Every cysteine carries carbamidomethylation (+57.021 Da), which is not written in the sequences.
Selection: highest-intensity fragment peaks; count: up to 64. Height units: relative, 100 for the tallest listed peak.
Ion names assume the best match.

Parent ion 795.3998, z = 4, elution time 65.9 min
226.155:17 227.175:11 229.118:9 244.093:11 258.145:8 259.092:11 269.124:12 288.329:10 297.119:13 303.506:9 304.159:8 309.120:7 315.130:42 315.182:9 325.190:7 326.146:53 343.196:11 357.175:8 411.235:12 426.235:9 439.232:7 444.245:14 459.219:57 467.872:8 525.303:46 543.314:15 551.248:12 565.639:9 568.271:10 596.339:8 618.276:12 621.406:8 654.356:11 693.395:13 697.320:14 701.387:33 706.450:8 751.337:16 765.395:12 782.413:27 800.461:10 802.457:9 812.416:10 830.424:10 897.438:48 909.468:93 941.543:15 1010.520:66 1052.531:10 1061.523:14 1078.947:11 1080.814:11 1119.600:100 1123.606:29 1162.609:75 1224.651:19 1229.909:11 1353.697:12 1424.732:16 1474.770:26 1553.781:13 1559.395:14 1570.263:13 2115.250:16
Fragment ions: 654.356 = y5, 782.413 = y6 +Q, 897.438 = y7 +D, 1010.520 = y8 +L, 1123.606 = y9 +L, 1224.651 = y10 +T, 1353.697 = y11 +E, 1424.732 = y12 +A, 1553.781 = y13 +E, 343.196 = b3 +TQI, 444.245 = b4 +T, 543.314 = b5 +V, 701.387 = b7 +AS, 830.424 = b8 +E, 765.395 = y6-NH3, 325.190 = b3-H2O, 426.235 = b4-H2O, 525.303 = b5-H2O, 596.339 = b6-H2O, 812.416 = b8-H2O, 258.145 = internal VAS, 326.146 = internal PNN, 357.175 = internal NLE, 439.232 = internal PNNL, 568.271 = internal PNNLE
Possible sequences:
- TQITVASEEVPNNLEEAETLLDQHEQLK | high, 99%
Mods: none
Monoisotopic mass: 3177.5677 Da
Mass error: +0.7 ppm
Share of listed intensity explained: 40%
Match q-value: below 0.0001
From protein: Spectrin beta chain (A0A3Q0KNV9)
Neutral mass: 3177.570 Da
Apparently also in the isolation window: ITWKPPVDDGGTPITDYLIER, 3+, precursor 796.08. Ions: 304.159 = y2, 693.395 = y5, 909.468 = y7, 1052.531 = b9, 1119.600 = y9

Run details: Source species: Schistosoma mansoni. Sample conditions: material: esophageal fragment; time: adult, 45 days after mouse infection. Protein cleavage by trypsin.